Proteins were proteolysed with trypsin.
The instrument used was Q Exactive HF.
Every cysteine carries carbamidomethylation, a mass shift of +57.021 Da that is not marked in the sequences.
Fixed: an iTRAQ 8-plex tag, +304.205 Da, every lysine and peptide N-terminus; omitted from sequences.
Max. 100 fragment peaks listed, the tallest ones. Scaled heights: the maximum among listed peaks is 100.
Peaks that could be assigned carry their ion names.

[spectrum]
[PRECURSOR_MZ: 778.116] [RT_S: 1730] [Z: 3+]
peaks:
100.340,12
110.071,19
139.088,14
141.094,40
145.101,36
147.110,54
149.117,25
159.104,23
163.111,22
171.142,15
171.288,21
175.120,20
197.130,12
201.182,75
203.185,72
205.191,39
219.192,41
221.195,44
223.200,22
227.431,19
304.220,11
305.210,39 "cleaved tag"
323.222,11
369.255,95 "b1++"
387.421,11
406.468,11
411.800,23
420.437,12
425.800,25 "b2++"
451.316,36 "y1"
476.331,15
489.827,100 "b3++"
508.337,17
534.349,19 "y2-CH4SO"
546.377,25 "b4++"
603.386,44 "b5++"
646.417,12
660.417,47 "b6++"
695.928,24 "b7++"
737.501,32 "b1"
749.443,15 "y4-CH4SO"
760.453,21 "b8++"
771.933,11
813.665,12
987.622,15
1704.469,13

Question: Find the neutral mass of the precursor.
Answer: The expression (m/z − 1.00728) × 3 evaluates to 2331.326 Da.

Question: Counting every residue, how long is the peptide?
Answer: Length: 12 residues.

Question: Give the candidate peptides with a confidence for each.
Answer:
  KIQINNAENTM[Oxidation]K | 99%

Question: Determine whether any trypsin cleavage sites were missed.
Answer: The peptide has 1, after K1.

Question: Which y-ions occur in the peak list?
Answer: y1.

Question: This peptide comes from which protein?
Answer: Laminin subunit alpha-4 (LAMA4, A0A452FAG1), residues 336 to 347.